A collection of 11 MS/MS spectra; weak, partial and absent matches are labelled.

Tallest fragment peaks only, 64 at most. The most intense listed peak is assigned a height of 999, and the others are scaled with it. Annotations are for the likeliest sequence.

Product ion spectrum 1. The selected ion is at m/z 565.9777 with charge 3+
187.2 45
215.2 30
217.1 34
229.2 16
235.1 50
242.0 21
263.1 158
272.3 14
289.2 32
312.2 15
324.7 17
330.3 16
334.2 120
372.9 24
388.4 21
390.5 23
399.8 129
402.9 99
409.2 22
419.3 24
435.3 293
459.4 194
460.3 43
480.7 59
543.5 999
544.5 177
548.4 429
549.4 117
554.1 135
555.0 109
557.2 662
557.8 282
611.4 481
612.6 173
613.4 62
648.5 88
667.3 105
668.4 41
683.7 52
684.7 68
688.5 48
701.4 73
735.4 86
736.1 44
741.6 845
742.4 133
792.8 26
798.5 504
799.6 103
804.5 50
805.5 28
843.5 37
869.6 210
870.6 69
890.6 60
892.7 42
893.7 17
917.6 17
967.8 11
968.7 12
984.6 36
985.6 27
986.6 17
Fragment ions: 334.2 (y5++); 390.5 (b7++); 402.9 (y6++); 409.2 (y3); 459.4 (y7++); 543.5 (y9++); 611.4 (b5); 612.6 (b5 iso1); 648.5 (y11-H2O++); 667.3 (y5); 668.4 (y5 iso1); 804.5 (y6); 805.5 (y6 iso1); 892.7 (b8); 893.7 (b8 iso1)
Proposed peptide: RLLLDPAIHEEFSR - very likely, 85%
Share of listed intensity explained: 31%
Bond coverage: 5 of 13
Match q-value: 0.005
Observed mass: 1694.911 Da
Order taken from the database: R1-D5, P6-A7, F12-R14

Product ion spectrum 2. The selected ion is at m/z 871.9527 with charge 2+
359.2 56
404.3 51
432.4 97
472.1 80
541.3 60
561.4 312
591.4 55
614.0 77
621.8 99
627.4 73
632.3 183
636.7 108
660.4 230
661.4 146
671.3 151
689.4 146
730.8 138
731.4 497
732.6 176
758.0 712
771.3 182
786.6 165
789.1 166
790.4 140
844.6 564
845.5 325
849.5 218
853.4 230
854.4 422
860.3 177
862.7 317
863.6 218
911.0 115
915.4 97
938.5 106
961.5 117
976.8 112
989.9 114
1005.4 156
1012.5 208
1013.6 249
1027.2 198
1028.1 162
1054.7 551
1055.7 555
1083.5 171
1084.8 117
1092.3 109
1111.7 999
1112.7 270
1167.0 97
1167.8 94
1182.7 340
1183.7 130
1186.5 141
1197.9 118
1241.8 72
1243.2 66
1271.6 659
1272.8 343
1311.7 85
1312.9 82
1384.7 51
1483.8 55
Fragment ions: 432.4 (y4); 472.1 (b5); 561.4 (y5); 627.4 (y12-H2O++); 632.3 (b6); 660.4 (y6); 671.3 (b7-H2O); 689.4 (b7); 731.4 (y7); 758.0 (y15++); 844.6 (y8); 845.5 (y8 iso1); 862.7 (precursor-H2O++); 1012.5 (b10); 1054.7 (y10); 1083.5 (b11); 1111.7 (y11); 1112.7 (y11 iso1); 1182.7 (b12); 1183.7 (b12 iso1); 1271.6 (y12); 1272.8 (y12 iso1); 1311.7 (b13); 1312.9 (b13 iso1); 1384.7 (a14); 1483.8 (b15)
Proposed peptide: DLGGEC(+57.02)GPILAVETALK - near certain, 99%
Share of listed intensity explained: 57%
Bond coverage: 10 of 16
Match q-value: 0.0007
Observed mass: 1741.891 Da
Order taken from the database: D1-L2, G3-E5, P8-I9, T14-A15, L16-K17

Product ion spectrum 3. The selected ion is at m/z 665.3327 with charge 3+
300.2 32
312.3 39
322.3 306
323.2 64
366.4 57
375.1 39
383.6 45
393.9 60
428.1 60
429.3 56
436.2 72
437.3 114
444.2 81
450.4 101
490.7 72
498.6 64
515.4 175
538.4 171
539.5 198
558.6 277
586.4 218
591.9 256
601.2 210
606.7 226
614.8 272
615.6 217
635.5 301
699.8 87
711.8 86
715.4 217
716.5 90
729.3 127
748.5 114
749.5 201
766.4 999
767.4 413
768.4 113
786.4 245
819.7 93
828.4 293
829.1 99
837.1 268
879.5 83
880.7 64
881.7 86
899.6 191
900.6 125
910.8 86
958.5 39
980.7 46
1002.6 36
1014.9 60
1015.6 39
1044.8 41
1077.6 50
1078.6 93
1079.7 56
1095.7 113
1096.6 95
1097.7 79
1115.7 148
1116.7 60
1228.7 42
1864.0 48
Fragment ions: 322.3 (y2); 383.6 (y6++); 393.9 (b8++); 437.3 (y3); 444.2 (b4); 450.4 (b9++); 490.7 (y8++); 515.4 (b5); 538.4 (y4); 539.5 (y9-H2O++); 558.6 (b11++); 586.4 (b6); 614.8 (b12++); 715.4 (b7); 716.5 (b7 iso1); 729.3 (b14++); 749.5 (y6-NH3); 766.4 (y6); 767.4 (y6 iso1); 786.4 (b8); 837.1 (b16++); 879.5 (y7); 899.6 (b9); 900.6 (b9 iso1); 910.8 (b17++); 980.7 (y8); 1077.6 (y9-H2O); 1095.7 (y9); 1096.6 (y9 iso1); 1115.7 (b11); 1116.7 (b11 iso1); 1228.7 (b12)
Proposed peptide: SKDLAAEAIDTLNNTDFR - near certain, 99%
Share of listed intensity explained: 64%
Bond coverage: 13 of 17
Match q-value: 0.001
Observed mass: 1992.976 Da
Order taken from the database: S1-L4

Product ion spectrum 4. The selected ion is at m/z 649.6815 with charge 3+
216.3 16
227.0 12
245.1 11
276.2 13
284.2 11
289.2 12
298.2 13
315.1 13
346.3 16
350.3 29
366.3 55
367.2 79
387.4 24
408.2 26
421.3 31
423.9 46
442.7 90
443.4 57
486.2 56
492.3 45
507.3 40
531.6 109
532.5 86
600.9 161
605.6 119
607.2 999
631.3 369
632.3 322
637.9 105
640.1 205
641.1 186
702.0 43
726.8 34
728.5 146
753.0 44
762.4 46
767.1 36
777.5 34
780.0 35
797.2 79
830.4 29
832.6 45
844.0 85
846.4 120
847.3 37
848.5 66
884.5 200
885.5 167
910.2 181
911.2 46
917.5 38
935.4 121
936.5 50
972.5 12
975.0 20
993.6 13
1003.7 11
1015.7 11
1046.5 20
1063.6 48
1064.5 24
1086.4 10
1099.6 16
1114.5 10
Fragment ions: 492.3 (b5); 607.2 (y17+++); 728.5 (y14++); 777.5 (b8); 797.2 (y15++); 848.5 (b9); 884.5 (y8); 910.2 (y17++); 917.5 (b10-H2O); 935.4 (b10); 936.5 (b10 iso1); 1046.5 (b11-NH3); 1063.6 (b11); 1064.5 (b11 iso1); 1099.6 (y10)
Proposed peptide: GAPEHLTAASKPSVSEPLR - near certain, 99%
Share of listed intensity explained: 39%
Bond coverage: 7 of 18
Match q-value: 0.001
Observed mass: 1946.023 Da
Order taken from the database: G1-A2, P3-E4, L6-A8, P12-R19

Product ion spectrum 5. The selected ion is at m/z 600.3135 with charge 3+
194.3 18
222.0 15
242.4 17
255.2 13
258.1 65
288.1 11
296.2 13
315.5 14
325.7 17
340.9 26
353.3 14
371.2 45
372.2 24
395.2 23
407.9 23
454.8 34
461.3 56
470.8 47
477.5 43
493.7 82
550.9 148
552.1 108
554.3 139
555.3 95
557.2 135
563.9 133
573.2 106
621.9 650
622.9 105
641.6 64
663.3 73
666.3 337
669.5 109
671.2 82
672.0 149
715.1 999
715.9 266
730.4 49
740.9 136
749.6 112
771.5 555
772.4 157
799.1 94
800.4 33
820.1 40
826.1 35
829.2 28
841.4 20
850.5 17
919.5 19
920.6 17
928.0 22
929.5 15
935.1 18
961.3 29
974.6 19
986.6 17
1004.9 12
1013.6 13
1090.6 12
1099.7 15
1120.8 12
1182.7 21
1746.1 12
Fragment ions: 258.1 (b3); 371.2 (b4); 407.9 (b8++); 493.7 (y8++); 550.9 (y9++); 557.2 (b5); 621.9 (y11++); 715.1 (y12++); 771.5 (y13++)
Proposed peptide: SGILWAADIEM(+15.99)APRPR - very likely, 90%
Share of listed intensity explained: 46%
Bond coverage: 5 of 15
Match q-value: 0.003
Observed mass: 1797.919 Da
Order taken from the database: S1-I3, I9-R16

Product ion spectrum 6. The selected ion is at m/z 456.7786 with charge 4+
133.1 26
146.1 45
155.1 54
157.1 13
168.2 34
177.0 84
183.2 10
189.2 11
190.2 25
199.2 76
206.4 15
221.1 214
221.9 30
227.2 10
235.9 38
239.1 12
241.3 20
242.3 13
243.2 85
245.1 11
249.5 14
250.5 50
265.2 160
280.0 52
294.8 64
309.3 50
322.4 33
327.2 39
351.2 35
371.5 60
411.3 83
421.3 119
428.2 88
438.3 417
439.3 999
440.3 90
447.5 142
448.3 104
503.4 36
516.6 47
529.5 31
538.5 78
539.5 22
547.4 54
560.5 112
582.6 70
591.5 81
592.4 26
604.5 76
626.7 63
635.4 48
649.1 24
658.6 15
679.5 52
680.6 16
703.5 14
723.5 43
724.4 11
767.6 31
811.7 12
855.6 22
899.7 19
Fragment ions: 428.2 (b8++); 591.5 (y10++); 723.5 (y6-H2O); 724.4 (y6-H2O iso1); 855.6 (b8)
Proposed peptide: LSLTDIVIDINRVPKK - very likely, 90%
Share of listed intensity explained: 6%
Bond coverage: 2 of 15
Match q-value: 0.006
Observed mass: 1823.085 Da
Order taken from the database: L1-I6, V7-I8, D9-K16

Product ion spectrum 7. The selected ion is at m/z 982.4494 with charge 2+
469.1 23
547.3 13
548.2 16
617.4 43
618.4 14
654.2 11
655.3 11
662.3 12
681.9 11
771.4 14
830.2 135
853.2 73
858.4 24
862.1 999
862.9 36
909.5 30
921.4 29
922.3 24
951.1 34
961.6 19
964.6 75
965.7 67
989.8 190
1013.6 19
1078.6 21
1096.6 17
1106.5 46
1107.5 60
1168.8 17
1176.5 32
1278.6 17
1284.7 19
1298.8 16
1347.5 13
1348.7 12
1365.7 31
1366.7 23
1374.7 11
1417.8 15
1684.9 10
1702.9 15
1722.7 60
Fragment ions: 469.1 (b4-NH3); 547.3 (y5); 858.4 (b8); 862.1 (y17++); 921.4 (y9); 1106.5 (y11); 1347.5 (y14-H2O); 1348.7 (y14-H2O iso1); 1365.7 (y14); 1366.7 (y14 iso1); 1722.7 (y17)
Proposed peptide: LQPM(+15.99)ISGDGQGTTDGEVDK - very likely, 90%
Share of listed intensity explained: 54%
Bond coverage: 5 of 18
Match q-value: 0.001
Observed mass: 1962.884 Da
Order taken from the database: L1-Q2, P3-I5, S6-D8, G9-Q10, G11-D14, G15-K19

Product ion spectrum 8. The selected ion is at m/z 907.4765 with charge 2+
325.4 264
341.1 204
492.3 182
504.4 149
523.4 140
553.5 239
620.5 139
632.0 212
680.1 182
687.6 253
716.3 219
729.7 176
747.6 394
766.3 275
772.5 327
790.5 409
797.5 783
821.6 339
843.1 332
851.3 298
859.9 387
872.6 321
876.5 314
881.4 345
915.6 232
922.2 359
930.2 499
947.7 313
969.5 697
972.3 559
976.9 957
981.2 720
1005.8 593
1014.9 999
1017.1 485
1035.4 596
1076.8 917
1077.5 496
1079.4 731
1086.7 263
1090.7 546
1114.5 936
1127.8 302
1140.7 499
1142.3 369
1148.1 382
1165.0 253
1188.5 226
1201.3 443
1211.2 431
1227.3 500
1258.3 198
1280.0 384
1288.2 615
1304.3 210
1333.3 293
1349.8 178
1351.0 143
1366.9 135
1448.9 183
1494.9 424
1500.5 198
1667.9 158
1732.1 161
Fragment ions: -
Proposed peptide: unknown
Observed mass: 1812.938 Da

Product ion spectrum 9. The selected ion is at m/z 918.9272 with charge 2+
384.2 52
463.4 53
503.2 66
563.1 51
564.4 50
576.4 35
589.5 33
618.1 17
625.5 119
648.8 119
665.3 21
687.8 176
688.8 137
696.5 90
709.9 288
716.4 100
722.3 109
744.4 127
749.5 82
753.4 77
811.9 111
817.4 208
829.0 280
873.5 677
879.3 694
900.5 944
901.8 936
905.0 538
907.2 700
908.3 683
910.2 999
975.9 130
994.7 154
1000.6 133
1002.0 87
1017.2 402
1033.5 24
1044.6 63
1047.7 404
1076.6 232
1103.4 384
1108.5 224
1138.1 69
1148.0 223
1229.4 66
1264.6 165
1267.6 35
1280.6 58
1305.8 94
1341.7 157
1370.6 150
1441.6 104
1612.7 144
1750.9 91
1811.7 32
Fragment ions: -
Proposed peptide: no confident match
Observed mass: 1835.840 Da

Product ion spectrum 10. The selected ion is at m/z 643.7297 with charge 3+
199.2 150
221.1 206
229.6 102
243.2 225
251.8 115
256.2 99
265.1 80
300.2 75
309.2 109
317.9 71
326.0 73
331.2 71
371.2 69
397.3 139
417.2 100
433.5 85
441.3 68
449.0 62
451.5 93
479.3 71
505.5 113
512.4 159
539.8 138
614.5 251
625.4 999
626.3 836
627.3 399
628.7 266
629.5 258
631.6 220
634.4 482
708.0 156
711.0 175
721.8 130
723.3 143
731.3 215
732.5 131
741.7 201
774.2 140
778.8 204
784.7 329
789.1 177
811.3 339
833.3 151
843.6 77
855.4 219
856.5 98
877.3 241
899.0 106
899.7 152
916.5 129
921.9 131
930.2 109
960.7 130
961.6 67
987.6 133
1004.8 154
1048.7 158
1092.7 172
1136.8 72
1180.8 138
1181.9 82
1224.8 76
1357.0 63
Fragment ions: -
Proposed peptide: no peptide assigned
Observed mass: 1928.167 Da

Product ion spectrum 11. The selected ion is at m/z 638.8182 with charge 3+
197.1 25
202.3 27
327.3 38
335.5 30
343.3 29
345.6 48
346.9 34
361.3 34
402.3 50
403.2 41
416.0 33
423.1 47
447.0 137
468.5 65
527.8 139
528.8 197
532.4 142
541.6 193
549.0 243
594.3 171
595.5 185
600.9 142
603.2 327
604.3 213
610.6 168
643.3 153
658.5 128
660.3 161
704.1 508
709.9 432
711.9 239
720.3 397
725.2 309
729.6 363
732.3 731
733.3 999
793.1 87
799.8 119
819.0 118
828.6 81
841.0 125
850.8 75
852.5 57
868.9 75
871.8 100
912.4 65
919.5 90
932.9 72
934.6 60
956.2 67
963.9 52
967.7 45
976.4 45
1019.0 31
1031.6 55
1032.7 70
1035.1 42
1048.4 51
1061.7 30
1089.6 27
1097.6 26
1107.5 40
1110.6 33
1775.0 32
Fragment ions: -
Proposed peptide: no confident match
Observed mass: 1913.433 Da

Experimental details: The sample was prepared from Arabidopsis thaliana. Protein cleavage by trypsin. For these measurements the instrument was LTQ Orbitrap Velos. The fragment scans are low resolution (about ±0.5 m/z).